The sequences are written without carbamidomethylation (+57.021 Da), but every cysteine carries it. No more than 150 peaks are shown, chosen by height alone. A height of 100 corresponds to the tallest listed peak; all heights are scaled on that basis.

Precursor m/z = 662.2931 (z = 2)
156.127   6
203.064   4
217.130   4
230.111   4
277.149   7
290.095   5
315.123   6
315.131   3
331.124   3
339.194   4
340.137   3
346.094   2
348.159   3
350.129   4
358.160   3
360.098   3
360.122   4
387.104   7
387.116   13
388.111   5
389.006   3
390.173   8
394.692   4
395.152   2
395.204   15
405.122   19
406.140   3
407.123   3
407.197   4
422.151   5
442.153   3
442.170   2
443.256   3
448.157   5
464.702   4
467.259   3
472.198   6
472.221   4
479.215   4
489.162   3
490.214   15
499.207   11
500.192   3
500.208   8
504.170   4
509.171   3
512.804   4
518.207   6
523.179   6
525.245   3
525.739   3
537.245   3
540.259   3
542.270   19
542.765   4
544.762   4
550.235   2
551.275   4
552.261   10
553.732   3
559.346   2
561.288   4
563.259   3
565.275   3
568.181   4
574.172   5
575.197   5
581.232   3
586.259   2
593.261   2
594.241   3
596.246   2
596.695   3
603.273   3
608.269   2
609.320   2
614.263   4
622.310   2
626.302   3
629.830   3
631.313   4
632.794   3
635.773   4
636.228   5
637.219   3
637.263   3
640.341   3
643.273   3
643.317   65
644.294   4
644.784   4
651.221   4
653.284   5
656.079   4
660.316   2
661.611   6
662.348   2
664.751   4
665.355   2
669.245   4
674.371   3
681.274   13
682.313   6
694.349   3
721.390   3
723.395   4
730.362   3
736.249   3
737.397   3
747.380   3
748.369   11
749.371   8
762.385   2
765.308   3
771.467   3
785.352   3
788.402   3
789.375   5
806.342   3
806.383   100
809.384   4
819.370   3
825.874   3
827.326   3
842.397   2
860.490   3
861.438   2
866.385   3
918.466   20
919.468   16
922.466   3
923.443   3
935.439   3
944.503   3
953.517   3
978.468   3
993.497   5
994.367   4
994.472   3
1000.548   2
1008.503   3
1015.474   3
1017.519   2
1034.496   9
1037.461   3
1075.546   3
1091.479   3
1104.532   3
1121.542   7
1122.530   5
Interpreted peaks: y3 +GYR 395.20 | y4 +F 542.27 | y5 +T 643.32 | y6 +Y 806.38 | y8 +DL 1034.50 | y9 +S 1121.54 | b2 +SD 203.06 | b3 +S 290.10 | b4 +D 405.12 | b5 +L 518.21 | b6 +Y 681.27 | y4-NH3 525.25 | y5-NH3 626.30 | y6-H2O^2+ 394.69 | y9-H2O^2+ 552.26 | b4-H2O 387.12 | b5-H2O 500.19 | a5 490.21 | p-H2O^2+ 653.28 | SDLY internal 479.22
Peptide call: SDSDLYTFGYR
Match confidence: 0.99
Precursor mass error: -4.7 ppm
Matched intensity: 39%
Backbone bonds with an ion: 7 of 10
From protein: Cyclohexanone monooxygenase (CCNA_01410, A0A0H3C9A6)
Position in protein: 69-79
Organism: Caulobacter vibrioides

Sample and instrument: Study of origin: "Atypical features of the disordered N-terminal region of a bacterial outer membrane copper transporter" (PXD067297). Sample: Caulobacter vibrioides NA1000. The sample: strain: NA1000; medium: PYE. The sample was digested using trypsin. The mass spectrometer used for acquisition was timsTOF Pro.